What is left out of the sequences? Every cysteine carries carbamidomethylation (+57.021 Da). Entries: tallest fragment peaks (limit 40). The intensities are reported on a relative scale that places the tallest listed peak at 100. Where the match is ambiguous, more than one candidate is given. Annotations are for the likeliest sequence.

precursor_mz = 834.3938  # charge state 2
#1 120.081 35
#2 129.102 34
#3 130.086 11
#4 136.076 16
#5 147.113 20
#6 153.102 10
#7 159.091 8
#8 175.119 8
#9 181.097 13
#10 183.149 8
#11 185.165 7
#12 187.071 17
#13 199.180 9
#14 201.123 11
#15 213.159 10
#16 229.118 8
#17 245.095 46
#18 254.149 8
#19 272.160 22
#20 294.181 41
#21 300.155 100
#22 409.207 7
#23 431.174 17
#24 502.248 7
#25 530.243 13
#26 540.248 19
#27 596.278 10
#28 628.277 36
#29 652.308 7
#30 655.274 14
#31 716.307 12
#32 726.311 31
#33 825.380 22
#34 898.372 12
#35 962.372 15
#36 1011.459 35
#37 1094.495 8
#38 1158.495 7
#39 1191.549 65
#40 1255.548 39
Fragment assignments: y1 +K at 147.11, y2 +F at 294.18, y3 +D at 409.21, y4 +M at 540.25, y5 +D at 655.27, y6 +A at 726.31, y7 +V at 825.38, y8 +W at 1011.46, y9 +M[Oxidation] at 1158.50, y10 +P at 1255.55, y10++ at 628.28, b2 +AD at 187.07, b3 +I at 300.16, y1-H2O at 129.10, y1-NH3 at 130.09, y9-CH4SO at 1094.50, y10-CH4SO at 1191.55, y10-CH4SO++ at 596.28, a3 at 272.16, int. DI-CO at 201.12, int. DI at 229.12, int. PM[Oxidation] at 245.10, int. PM[Oxidation]W at 431.17, int. PM[Oxidation]WV at 530.24, int. PM[Oxidation]WVAD at 716.31, F immonium at 120.08, W immonium at 159.09
Best candidate: ADILPM[Oxidation]WVADMDFK (prob. 99%)
Chemical formula: C76H114N16O22S2; Calculated mass: 1666.7735 Da; Mass error: -0.3 ppm; Bonds covered: 12 of 13; From protein: cysteine-S-conjugate beta-lyase (Cthe_2800, A3DJ70); Position in protein: 29-42; Species: Acetivibrio thermocellus; Measured neutral mass: 1666.773 Da

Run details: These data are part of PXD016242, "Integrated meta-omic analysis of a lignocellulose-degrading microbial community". Recorded for this sample: organism: SEM1b microbial consortium (Ruminiclostridium thermocellum, Coprothermobacter proteolyticus, Methanothermobacter thermautotrophicus and others); material: cells from culture; medium: spruce cellulose medium; time: 18 h. The protein sample was treated with trypsin for digestion. The peptide ions were fragmented by HCD; the mass spectrometer was Q Exactive.